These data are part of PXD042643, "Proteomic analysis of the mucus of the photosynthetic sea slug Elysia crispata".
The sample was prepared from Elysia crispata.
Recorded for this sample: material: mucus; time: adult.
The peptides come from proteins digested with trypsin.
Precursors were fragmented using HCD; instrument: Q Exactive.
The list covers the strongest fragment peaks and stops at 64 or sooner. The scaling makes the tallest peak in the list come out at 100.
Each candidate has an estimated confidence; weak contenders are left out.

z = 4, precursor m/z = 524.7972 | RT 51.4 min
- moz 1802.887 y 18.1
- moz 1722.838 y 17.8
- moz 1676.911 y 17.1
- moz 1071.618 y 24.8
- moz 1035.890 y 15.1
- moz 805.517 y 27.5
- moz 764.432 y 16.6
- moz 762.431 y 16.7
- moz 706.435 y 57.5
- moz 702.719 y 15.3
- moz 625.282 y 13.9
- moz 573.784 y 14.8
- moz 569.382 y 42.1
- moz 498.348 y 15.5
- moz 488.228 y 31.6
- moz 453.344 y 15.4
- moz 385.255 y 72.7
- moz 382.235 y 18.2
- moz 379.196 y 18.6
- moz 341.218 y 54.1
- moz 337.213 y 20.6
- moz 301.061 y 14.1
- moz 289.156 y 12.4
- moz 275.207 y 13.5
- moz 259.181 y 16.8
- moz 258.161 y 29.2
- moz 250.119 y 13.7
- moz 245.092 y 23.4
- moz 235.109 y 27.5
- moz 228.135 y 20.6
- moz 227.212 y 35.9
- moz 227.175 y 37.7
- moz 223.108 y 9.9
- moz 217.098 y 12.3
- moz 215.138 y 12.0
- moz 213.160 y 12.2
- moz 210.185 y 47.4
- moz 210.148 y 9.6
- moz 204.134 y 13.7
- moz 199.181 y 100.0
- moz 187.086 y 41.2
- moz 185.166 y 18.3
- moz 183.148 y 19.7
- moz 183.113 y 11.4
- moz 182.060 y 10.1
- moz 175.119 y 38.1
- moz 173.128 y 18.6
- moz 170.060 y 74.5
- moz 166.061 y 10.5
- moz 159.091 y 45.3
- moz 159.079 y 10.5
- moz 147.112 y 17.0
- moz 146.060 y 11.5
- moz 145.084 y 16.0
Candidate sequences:
#1 LIVWDGYTTNKVHAIPLR: good, 90%
Modifications: none
Mass error: +0.9 ppm
Intensity explained: 29%
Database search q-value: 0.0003
Source protein: Guanine nucleotide-binding protein subunit beta (RRG08_058987, A0AAE1E7H8)
Organism: Elysia crispata
Measured neutral mass: 2095.160 Da
Order taken from the database: V3-V12, A14-I15, P16-L17
Peak assignments:
159.09 imm W
175.12 y(1)
199.18 a(2)
227.18 b(2)
385.26 y(3)
569.38 y(5)
706.44 y(6)